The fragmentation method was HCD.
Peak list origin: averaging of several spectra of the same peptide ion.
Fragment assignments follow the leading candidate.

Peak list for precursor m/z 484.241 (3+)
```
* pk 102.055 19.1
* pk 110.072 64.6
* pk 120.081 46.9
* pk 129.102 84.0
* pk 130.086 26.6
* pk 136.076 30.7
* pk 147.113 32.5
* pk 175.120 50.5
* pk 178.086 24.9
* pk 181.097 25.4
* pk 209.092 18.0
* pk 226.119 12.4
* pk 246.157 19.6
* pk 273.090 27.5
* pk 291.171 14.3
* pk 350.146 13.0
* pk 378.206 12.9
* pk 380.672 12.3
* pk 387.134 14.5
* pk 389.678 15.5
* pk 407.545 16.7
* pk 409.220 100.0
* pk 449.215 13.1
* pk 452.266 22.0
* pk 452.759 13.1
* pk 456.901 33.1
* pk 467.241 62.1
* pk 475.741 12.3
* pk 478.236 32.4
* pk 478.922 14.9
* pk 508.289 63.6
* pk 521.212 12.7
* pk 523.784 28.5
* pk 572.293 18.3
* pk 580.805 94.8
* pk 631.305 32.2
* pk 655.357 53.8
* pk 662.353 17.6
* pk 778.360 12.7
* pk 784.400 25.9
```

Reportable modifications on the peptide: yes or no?
No modification to report.

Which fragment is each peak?
102.055 → a1
110.072 → Imm-H
120.081 → Imm-F
136.076 → Imm-Y
175.120 → y1
246.157 → y2
350.146 → b3-H2O
389.678 → b7-H2O++
407.545 → y10+++
409.220 → y3
478.236 → precursor-H2O+++
508.289 → y4
521.212 → b5-H2O
655.357 → y5
784.400 → y6

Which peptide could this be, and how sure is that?
ETHNGKEFVYAR (very high)